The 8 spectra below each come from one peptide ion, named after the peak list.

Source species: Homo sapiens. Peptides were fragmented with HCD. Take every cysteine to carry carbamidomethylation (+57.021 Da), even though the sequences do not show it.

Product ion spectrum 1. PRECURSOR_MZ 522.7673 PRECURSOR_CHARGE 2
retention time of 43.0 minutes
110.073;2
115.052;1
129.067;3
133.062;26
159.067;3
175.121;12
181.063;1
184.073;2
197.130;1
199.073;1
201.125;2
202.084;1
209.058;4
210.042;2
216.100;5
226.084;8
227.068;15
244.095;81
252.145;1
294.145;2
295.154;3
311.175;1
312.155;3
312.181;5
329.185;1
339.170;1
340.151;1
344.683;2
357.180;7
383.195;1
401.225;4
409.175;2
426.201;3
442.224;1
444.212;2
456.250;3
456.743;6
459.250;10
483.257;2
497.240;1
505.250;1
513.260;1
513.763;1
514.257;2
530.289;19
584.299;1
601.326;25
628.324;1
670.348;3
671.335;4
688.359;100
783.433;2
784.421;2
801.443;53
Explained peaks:
ion	m/z
y6	688.359
b2	244.095
y7	801.443
y5	601.326
y4	530.289
b2-NH3	227.068
y1	175.121
y3	459.250
b2-H2O	226.084
b3	357.180
y8-NH3^2	456.743
y2	312.181
a2	216.100
y6-NH3	671.335
y7^2	401.225
y6-H2O	670.348
y8-H2O^2	456.250
y2-NH3	295.154
b4-H2O	426.201
y7-NH3	784.421
precursor-NH3^2	514.257
y6^2	344.683
immonium H	110.073
y7-H2O	783.433
int IS	201.125
b4	444.212
b5-H2O	497.240
y3-NH3	442.224
y5-NH3	584.299
b3-NH3	340.151
precursor-H2O^2	513.763
a3	329.185
b3-H2O	339.170
y4-NH3	513.260
Peptide call: DQISAAFHR
Conf.: 99%
Lower-ranked matches: none found

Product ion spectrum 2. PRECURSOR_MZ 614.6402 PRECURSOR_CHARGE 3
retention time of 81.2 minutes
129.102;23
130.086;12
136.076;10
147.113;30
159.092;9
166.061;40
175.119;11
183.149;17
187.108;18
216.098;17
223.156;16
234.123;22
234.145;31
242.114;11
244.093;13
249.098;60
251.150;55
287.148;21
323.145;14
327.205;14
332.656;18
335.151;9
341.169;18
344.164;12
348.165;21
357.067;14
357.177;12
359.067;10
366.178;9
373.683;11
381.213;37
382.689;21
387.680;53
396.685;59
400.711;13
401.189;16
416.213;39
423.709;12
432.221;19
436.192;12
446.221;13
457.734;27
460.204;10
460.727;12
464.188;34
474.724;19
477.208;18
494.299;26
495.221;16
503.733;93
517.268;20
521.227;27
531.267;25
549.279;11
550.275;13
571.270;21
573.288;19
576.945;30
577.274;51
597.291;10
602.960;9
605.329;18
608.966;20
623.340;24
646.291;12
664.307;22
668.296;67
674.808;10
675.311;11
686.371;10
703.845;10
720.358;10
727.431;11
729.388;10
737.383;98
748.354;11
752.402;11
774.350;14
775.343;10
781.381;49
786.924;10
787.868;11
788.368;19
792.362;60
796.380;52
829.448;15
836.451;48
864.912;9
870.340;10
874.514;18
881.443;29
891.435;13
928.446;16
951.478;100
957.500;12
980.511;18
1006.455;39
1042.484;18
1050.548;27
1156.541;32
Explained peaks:
ion	m/z
y8	951.478
y6	737.383
b9^2	503.733
b7	792.362
b7^2	396.685
int HL	251.150
b7-H2O^2	387.680
b14-NH3^2	796.380
b5	577.274
y7	836.451
b9	1006.455
y3	381.213
b4	464.188
y2	234.145
y1	147.113
y9	1050.548
y4	494.299
y5	623.340
y1-H2O	129.102
b6	664.307
precursor-NH3^3	608.966
y9-NH3^2	517.268
y5-H2O	605.329
b6^2	332.656
int SQ	216.098
int HL-CO	223.156
b9-NH3^2	495.221
b7-H2O	774.350
b8^2	446.221
b8	891.435
int NE	244.093
b6-H2O	646.291
y1-NH3	130.086
a4	436.192
int NEL	357.177
a5	549.279
b12^2 13C	675.311
b12^2	674.808
y6-NH3	720.358
b7-NH3	775.343
Peptide call: PDNHLSQVDVNELFSK
Conf.: 99%
Lower-ranked matches: none found

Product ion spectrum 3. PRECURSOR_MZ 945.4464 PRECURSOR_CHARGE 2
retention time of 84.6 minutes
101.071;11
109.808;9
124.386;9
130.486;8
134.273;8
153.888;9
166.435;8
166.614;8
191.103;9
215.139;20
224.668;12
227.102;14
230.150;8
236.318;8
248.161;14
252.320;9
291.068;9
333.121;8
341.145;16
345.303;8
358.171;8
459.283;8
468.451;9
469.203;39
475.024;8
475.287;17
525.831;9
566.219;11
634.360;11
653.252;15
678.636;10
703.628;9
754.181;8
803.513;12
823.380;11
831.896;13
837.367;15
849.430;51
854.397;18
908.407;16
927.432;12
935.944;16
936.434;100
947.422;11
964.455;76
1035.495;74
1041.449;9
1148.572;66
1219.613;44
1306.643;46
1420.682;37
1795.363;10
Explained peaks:
ion	m/z
precursor-NH3^2	936.434
y10	964.455
y11	1035.495
y12	1148.572
y9	849.430
y14	1306.643
y13	1219.613
b4	469.203
y15	1420.682
int LT	215.139
b8	854.397
y5	475.287
precursor-H2O^2	935.944
b9-NH3	908.407
b3	341.145
b6-NH3	653.252
b8-NH3	837.367
y2	248.161
b2	227.102
y17^2	831.896
immonium Q	101.071
y10-NH3	947.422
y17-NH3^2	823.380
b5-NH3	566.219
y2-H2O	230.150
Peptide call: PENQNSALADTDASGGLTK with an M+1 precursor
Conf.: 90%
Lower-ranked matches: none found

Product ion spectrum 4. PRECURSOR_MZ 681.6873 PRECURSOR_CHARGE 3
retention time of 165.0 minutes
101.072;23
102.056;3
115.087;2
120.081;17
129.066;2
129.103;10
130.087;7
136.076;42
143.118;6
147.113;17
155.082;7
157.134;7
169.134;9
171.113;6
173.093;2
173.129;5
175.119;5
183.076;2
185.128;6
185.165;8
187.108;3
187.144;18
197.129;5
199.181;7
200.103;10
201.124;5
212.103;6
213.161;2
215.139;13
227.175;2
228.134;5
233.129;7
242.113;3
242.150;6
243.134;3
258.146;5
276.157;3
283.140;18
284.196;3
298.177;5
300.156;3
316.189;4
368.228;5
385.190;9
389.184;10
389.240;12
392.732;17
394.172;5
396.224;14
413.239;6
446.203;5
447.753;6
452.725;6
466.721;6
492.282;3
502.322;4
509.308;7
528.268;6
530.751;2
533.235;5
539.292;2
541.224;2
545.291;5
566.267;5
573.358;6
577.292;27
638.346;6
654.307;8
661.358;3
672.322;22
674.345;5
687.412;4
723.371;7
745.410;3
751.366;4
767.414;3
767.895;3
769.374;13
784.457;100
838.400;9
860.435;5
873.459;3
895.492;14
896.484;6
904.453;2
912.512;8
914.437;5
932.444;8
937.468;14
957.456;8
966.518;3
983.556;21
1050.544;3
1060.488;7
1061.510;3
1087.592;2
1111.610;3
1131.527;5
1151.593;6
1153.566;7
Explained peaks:
ion	m/z
y7	784.457
immonium Y	136.076
immonium Q	101.072
b7	672.322
y9	983.556
int PNA	283.140
y7^2	392.732
y1	147.113
y8-NH3	895.492
int PNAI	396.224
b8	769.374
int IE-CO	215.139
y3	389.240
int QA	200.103
int PYQ	389.184
y1-H2O	129.103
b9	932.444
y8	912.512
b7-H2O	654.307
int AI-CO	157.134
y1-NH3	130.087
int IL-CO	199.181
int GP	155.082
b10	1060.488
int PNAIL	509.308
int PN	212.103
a2	143.118
b4	413.239
int AI	185.128
b5	528.268
y5	573.358
b2	171.113
y8-H2O^2	447.753
b9-H2O	914.437
y2-H2O	258.146
int GPYQ	446.203
b11	1131.527
y4	502.322
b8-H2O	751.366
y6	687.412
int IE	243.134
y9-NH3	966.518
immonium E	102.056
b3	284.196
y2	276.157
int SGP	242.113
y10	1111.610
y9^2	492.282
int GIE	300.156
int IL	227.175
Peptide call: IGIEDSGPYQAQPNAILEK
Conf.: 99%
Lower-ranked matches: none found

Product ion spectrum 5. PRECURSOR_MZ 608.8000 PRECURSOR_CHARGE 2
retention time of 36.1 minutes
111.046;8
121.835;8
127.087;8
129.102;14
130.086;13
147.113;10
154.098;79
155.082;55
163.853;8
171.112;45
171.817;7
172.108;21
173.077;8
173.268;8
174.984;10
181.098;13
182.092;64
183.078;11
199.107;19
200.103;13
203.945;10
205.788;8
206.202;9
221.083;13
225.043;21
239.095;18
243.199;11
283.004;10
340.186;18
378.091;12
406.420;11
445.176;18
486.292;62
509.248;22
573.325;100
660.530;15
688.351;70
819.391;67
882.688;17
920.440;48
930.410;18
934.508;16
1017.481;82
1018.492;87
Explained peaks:
ion	m/z
y5	573.325
y6	688.351
y7	819.391
b2-H2O	182.092
y4	486.292
y8	920.440
int PT-CO	171.112
y9^2	509.248
a2	172.108
int PT	199.107
int PTMD	445.176
int PLE	340.186
y1-H2O	129.102
y1-NH3	130.086
b2	200.103
int PT-H2O	181.098
b2-NH3	183.078
y1	147.113
Peptide call: QAPTMDSPLEK
Conf.: 99%
Lower-ranked matches: none found

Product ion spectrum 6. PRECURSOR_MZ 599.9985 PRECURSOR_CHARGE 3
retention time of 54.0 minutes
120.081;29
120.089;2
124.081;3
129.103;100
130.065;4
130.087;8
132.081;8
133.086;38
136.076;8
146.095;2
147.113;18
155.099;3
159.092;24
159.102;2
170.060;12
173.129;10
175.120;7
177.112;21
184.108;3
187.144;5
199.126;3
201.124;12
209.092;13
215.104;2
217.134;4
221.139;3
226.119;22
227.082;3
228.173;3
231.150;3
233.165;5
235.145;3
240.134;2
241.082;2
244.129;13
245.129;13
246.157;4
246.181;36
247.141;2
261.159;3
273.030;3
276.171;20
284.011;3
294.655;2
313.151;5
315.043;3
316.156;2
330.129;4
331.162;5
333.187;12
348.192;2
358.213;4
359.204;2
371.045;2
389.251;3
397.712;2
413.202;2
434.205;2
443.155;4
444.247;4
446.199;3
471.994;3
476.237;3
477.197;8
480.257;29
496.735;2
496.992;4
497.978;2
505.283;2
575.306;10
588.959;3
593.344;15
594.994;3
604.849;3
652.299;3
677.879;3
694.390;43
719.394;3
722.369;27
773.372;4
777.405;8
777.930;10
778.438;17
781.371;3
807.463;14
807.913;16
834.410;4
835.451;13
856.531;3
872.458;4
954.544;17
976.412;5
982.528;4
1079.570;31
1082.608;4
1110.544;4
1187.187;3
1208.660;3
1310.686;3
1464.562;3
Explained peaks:
ion	m/z
y1-H2O	129.103
y2	246.181
y9	1079.570
immonium F	120.081
y6	722.369
y1	147.113
y13^2 13C	778.438
y7	835.451
y5	575.306
y13^2	777.930
int FVDD	477.197
y1-NH3	130.087
y8	982.528
int PFI	358.213
int VDD	330.129
y4	476.237
y2-H2O	228.173
b12^2	719.394
y11^2	677.879
int SIF	348.192
int PFIF	505.283
Peptide call: SRSIFKPFIFVDDVK
Conf.: 90%
Lower-ranked matches: none found

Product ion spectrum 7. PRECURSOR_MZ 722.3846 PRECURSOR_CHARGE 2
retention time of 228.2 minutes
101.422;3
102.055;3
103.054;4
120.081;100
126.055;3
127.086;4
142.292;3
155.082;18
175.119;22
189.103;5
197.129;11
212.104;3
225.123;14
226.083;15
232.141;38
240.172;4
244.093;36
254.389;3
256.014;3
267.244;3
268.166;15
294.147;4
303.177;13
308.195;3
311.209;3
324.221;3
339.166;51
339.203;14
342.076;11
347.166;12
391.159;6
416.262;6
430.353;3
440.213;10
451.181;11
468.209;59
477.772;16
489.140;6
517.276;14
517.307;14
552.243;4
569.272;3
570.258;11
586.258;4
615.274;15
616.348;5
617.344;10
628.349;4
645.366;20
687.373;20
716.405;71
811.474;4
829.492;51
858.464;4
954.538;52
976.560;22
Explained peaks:
ion	m/z
immonium F	120.081
y6	716.405
b4	468.209
y7	829.492
b3	339.166
int NE	244.093
y1	175.119
y8	976.560
y5	645.366
int NE-H2O	226.083
b5	615.274
y4	517.307
b2	225.123
y2	303.177
b4-NH3	451.181
a2	197.129
a4	440.213
y3	416.262
int NEF	391.159
y7-H2O	811.474
y5-NH3	628.349
immonium E	102.055
Peptide call: (-17.03)-QLNEFLAQTLQR
Conf.: 99%
Lower-ranked matches: none found

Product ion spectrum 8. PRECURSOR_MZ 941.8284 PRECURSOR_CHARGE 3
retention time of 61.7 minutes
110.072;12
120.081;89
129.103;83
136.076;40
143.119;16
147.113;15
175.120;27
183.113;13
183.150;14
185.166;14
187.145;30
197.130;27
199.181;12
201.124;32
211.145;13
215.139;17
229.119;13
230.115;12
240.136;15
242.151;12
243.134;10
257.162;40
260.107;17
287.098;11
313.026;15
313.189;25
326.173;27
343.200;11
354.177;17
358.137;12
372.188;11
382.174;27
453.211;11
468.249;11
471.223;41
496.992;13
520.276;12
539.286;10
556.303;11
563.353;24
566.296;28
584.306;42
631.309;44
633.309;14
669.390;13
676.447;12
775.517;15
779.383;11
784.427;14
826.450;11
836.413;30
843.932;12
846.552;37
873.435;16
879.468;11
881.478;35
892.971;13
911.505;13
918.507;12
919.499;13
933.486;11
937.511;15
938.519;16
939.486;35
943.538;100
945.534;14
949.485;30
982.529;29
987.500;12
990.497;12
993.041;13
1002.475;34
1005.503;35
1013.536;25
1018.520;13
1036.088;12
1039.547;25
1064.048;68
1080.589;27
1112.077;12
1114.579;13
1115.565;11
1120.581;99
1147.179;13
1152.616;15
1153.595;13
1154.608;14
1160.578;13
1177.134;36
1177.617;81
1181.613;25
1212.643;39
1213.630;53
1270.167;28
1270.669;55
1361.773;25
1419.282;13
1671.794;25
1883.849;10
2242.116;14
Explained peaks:
ion	m/z
y20^2	1120.581
immonium F	120.081
y1-H2O	129.103
y19^2	1064.048
y23^2 13C	1270.669
b6	584.306
b5	471.223
a3	257.162
y22^2	1212.643
y21^2	1177.134
y8	881.478
y17^2	949.485
y15^2	836.413
b6-H2O	566.296
y23^2	1270.167
b4-H2O	382.174
y18^2	1013.536
y10	1039.547
y15	1671.794
y1	147.113
y7	784.427
y12-NH3^2	633.309
y11 13C	1154.608
y11	1153.595
y20-NH3^2	1112.077
y10^2	520.276
int ITQ	343.200
y14^2	779.383
b5-H2O	453.211
Peptide call: NGLDAIITQLLNQFENTGPPPADKEK
Conf.: 98%
Lower-ranked matches: none found